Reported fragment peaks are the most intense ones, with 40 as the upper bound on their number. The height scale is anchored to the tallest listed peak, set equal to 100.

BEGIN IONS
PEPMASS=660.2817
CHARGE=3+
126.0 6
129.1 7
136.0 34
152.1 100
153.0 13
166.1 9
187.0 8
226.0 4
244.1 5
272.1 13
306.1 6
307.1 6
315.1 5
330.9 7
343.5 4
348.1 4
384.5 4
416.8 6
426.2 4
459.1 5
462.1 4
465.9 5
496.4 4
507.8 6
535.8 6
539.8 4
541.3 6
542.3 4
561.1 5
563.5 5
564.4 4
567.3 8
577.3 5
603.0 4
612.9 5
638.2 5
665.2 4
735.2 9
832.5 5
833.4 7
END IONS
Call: GEGVSQVGPGT[Phospho]PPAPES[Phospho]PR - very high
Modified residues: phosphorylation on T11 and phosphorylation on S17; Chemical formula: C77H125N23O34P2; Explained intensity: 26%
Annotation:
187.0: b2
226.0: b3-18
244.1: b3
272.1: y2
416.8: y8-98^2
535.8: y10-98^2
541.3: b6-17
567.3: y5-98
612.9: y12-98^2
638.2: y6-98
665.2: y5
735.2: y7-98
832.5: y8-98
833.4: y7

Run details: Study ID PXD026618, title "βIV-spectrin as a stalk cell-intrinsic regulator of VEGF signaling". organism=Mus musculus. Experimental condition: material: endothelial cells; extract: phosphopeptide enrichment, TiO2. The data come from Orbitrap Fusion Lumos. Fragment tolerance: 0.5 m/z.